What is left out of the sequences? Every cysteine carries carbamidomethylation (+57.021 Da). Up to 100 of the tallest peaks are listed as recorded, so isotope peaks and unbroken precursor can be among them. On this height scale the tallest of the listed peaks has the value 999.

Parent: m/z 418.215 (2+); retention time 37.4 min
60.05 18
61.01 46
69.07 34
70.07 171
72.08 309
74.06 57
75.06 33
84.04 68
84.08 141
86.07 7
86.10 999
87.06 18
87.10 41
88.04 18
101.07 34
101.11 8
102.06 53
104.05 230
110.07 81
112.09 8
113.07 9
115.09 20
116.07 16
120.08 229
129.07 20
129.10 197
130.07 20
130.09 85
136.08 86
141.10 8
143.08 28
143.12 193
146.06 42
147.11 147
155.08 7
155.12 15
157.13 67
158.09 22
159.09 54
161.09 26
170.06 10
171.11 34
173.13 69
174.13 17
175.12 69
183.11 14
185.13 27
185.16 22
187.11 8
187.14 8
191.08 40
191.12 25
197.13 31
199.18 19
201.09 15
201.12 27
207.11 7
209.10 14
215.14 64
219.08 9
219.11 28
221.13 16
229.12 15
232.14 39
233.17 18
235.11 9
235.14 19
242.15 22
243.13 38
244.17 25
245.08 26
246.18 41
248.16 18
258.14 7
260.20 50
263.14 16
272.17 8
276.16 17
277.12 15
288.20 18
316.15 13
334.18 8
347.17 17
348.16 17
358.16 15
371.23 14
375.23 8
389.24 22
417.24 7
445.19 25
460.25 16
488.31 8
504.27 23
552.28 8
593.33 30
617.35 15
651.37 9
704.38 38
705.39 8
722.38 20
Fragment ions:
86.10	Imm-L/I
104.05	Imm-M
129.10	y1-H2O
147.11	y1
84.08	Imm-K-NH3
130.09	y1-NH3
84.04	Imm-E-H2O
102.06	Imm-E
260.20	y2
87.10	Imm-L/I M+1
191.08	a2
704.38	y6
445.19	SIED internal
504.27	y4
60.05	Imm-S
88.04	Imm-D
358.16	IED internal
617.35	y5
219.08	b2
101.11	Imm-K
705.39	y6 M+1
375.23	y3
Ranking:
1. MSIEDIK, probability 90%
Elemental formula: C35H62N8O13S
Theoretical neutral mass: 834.4157 Da
Bonds covered: 6 of 6
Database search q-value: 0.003

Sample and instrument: Protease used: trypsin. Mass spectrometer used: Q Exactive.